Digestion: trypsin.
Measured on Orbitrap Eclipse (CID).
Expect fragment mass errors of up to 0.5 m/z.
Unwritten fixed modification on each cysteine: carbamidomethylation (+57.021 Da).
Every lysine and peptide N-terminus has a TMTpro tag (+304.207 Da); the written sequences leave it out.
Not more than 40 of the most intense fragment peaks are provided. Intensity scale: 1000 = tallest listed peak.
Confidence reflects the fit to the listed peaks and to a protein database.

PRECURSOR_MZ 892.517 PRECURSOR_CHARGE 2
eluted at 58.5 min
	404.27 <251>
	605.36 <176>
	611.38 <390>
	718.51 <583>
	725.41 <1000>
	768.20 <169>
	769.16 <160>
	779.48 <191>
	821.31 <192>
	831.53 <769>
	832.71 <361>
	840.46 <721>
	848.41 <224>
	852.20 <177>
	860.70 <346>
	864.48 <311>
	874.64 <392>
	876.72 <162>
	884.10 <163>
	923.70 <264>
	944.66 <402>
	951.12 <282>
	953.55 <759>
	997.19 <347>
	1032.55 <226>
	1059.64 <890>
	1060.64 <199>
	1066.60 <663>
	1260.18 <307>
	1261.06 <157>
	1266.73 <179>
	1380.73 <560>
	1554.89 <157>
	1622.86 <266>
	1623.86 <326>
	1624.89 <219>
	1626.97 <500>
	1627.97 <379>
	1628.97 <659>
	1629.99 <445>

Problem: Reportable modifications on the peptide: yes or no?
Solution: None.

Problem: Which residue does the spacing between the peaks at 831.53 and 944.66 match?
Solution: A difference of 113.13 is observed; it matches leucine or isoleucine (L/I), residue mass 113.08.

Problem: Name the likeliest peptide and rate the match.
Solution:
1. VNSIIIDNCK [99%]

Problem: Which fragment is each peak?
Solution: b1 404.27; b3 605.36; y2 611.38; b4 718.51; y3 725.41; b5 831.53; b5 13C 832.71; y4 840.46; b6 944.66; y5 953.55; b7 1059.64; b7 13C 1060.64; y6 1066.60; y8 1266.73; y9 1380.73

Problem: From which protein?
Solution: Adenylyl cyclase-associated protein 2 (CAP2, P40123), residues 370 to 379.